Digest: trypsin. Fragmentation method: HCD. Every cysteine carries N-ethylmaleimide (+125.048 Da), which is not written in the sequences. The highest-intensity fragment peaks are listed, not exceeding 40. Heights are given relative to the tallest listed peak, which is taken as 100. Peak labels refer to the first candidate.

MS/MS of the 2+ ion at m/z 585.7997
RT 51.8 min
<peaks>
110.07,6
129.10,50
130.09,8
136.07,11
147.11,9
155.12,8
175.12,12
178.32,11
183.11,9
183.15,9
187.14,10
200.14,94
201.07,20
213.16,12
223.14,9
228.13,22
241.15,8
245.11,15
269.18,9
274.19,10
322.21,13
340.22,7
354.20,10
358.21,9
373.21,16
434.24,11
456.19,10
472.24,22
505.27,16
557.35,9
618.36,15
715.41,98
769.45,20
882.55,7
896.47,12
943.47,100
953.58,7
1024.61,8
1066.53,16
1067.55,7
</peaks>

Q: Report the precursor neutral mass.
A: First m/z − 1.00728, then × 2: 1169.585 Da.

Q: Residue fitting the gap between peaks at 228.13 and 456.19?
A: Measured gap 228.06 versus residue mass 228.06: a match to cysteine (C) with N-ethylmaleimide.

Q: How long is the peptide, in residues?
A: Length: 10 residues.

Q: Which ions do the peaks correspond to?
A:
- 175.12: y1
- 200.14: a2
- 228.13: b2
- 358.21: y7^2
- 373.21: int. IATS
- 434.24: y4
- 456.19: b3
- 472.24: y8^2
- 505.27: y5
- 618.36: y6
- 715.41: y7
- 943.47: y8

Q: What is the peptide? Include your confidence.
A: NICPIATSAR (almost certain)

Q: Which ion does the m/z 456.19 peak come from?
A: What appears at m/z 456.19 is b3, namely the first 3 residues (NIC), charge 1+.